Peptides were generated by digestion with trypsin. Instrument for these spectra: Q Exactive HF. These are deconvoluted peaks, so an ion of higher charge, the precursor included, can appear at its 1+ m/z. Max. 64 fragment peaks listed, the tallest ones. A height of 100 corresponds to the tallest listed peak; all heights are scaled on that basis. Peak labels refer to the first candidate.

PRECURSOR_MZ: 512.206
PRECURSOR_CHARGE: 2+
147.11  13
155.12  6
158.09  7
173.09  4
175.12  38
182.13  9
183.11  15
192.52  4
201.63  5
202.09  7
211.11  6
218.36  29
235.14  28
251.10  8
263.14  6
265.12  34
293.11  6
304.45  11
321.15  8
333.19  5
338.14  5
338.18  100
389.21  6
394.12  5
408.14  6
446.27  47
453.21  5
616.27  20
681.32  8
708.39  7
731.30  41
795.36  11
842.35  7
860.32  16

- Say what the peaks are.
  y1 at 175.12, y2 at 338.18, y3 at 453.21, y4 at 616.27, y5 at 731.30, b2 at 293.11, b3 at 408.14, y1-NH3 at 158.09, y2-NH3 at 321.15, a2 at 265.12, DYD internal at 394.12

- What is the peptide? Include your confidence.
  YEDYDYR (confidence 0.99)

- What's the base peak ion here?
  m/z 338.18 is assigned as y2, that is, the last 2 residues (YR), charge 1+.

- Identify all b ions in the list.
  b2 and b3.

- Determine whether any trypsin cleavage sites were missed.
  None present.